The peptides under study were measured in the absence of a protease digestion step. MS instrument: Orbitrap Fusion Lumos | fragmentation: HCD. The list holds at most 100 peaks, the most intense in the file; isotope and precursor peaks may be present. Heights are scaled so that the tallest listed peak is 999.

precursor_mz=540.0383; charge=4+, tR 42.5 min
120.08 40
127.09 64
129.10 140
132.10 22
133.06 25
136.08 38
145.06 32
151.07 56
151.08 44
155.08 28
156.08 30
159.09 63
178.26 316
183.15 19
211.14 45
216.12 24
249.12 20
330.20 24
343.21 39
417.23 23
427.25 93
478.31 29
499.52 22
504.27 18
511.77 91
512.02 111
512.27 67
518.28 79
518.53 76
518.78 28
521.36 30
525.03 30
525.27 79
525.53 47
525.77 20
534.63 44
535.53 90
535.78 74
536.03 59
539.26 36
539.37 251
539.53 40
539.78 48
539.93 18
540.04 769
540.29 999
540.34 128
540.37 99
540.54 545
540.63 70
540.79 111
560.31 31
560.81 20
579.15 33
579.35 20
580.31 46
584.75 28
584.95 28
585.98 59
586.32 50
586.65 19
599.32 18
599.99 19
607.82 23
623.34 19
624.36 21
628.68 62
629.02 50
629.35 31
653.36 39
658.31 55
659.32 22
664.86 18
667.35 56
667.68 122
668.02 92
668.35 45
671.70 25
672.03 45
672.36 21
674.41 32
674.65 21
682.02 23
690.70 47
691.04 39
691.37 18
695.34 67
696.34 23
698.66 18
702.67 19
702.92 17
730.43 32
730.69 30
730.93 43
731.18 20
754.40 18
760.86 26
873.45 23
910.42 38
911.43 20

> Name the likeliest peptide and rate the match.
SGEKTFRTLVKSQDERYI 99%

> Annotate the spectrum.
120.08 imm(F), 132.10 y1, 136.08 imm(Y), 145.06 b2, 518.28 y17 4+, 518.53 y17 4+ isotope, 518.78 y17 4+ 2nd isotope, 535.53 precursor-H2O 4+, 535.78 precursor-NH3 4+, 536.03 precursor-NH3 4+ isotope, 540.04 precursor 4+, 540.29 precursor 4+ isotope, 540.54 precursor 4+ 2nd isotope, 540.79 precursor 4+ 3rd isotope, 560.31 b10 2+, 560.81 b10 2+ isotope, 580.31 y4, 585.98 y14 3+, 586.32 y14 3+ isotope, 586.65 y14 3+ 2nd isotope, 624.36 b11 2+, 628.68 y15 3+, 629.02 y15 3+ isotope, 629.35 y15 3+ 2nd isotope, 671.70 y16 3+, 672.03 y16 3+ isotope, 672.36 y16 3+ 2nd isotope, 690.70 y17 3+, 691.04 y17 3+ isotope, 691.37 y17 3+ 2nd isotope, 695.34 y5, 696.34 y5 isotope, 910.42 y7, 911.43 y7 isotope